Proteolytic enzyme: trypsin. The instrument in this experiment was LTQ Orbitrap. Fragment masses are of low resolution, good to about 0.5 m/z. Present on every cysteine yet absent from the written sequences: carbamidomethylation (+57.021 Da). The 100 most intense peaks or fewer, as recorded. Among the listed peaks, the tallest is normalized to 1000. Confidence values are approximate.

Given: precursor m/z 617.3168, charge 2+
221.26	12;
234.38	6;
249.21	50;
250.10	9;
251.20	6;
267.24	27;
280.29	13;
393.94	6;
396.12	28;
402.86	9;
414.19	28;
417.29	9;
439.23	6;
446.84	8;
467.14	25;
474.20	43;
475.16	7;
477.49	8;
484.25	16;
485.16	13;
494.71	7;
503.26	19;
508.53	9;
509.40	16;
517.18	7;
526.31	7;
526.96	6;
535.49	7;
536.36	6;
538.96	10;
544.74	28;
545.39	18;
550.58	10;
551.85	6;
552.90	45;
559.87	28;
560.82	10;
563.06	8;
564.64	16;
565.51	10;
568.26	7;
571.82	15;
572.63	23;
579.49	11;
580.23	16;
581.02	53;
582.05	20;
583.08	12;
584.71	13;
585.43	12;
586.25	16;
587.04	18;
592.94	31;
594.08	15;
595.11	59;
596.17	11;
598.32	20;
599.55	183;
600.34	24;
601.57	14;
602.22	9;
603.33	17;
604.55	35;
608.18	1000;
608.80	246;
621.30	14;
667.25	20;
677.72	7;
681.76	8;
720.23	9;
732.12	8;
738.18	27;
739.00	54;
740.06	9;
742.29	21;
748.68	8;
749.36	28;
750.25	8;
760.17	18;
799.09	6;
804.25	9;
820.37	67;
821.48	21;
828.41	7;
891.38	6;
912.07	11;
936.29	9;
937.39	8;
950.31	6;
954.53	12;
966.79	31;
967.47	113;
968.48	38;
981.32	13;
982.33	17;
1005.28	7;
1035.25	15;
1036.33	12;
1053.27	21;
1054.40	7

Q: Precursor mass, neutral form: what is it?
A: With 1.00728 as the proton mass, (m/z − 1.00728) × 2 = 1232.619 Da.

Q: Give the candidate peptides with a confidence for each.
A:
* EHFAQFGHVR[+6.0201]	0.99

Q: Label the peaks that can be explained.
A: 396.12: b3-H2O, 414.19: b3, 467.14: b4-H2O, 474.20: y4, 475.16: y4+i, 552.90: y9²⁺, 608.18: precursor-H2O²⁺, 742.29: b6-H2O, 749.36: y6, 750.25: y6+i, 820.37: y7, 821.48: y7+i, 967.47: y8, 968.48: y8+i

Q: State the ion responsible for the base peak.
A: The ion precursor-H2O²⁺ gives the peak at m/z 608.18; it corresponds to the whole peptide after loss of water.

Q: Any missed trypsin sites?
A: No missed cleavages.